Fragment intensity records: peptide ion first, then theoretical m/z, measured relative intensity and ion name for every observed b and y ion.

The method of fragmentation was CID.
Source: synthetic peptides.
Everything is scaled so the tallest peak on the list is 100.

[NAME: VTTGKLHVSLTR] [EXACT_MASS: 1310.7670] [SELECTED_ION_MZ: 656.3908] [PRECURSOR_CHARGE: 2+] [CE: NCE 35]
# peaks
276.167	5 (y(2))
302.171	1 (b(3))
356.709	2 (y(6)++)
359.193	2 (b(4))
369.219	1 (b(7)++)
389.251	7 (y(3))
413.251	3 (y(7)++)
476.283	41 (y(4))
477.298	18 (y(8)++)
487.287	10 (b(5))
505.809	24 (y(9)++)
518.811	2 (b(10)++)
556.333	55 (y(10)++)
569.335	3 (b(11)++)
575.351	35 (y(5))
600.372	32 (b(6))
606.857	45 (y(11)++)
712.410	100 (y(6))
737.430	17 (b(7))
825.494	91 (y(7))
836.499	25 (b(8))
923.531	5 (b(9))
953.589	9 (y(8))
1010.611	14 (y(9))
1036.615	6 (b(10))
1111.658	12 (y(10))
1137.663	5 (b(11))
1212.706	1 (y(11))
$$$$

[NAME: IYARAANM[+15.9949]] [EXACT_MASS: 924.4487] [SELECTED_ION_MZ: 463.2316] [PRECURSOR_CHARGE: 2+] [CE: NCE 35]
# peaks
166.053	8 (y(1))
277.155	30 (b(2))
280.096	19 (y(2))
348.192	4 (b(3))
351.133	4 (y(3))
406.690	6 (y(7)++)
422.170	9 (y(4))
504.293	5 (b(4))
575.330	6 (b(5))
578.271	9 (y(5))
646.367	29 (b(6))
649.309	100 (y(6))
760.410	17 (b(7))
812.372	13 (y(7))
$$$$

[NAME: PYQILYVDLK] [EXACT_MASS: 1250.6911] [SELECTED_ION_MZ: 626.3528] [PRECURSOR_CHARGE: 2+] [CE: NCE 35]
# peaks
260.197	34 (y(2))
261.123	29 (b(2))
375.224	16 (y(3))
389.182	61 (b(3))
474.292	31 (y(4))
502.266	37 (b(4))
577.826	5 (y(9)++)
615.350	36 (b(5))
637.356	62 (y(5))
750.440	72 (y(6))
778.413	25 (b(6))
863.524	83 (y(7))
877.482	21 (b(7))
991.582	100 (y(8))
992.509	93 (b(8))
1105.593	6 (b(9))
1154.646	14 (y(9))
$$$$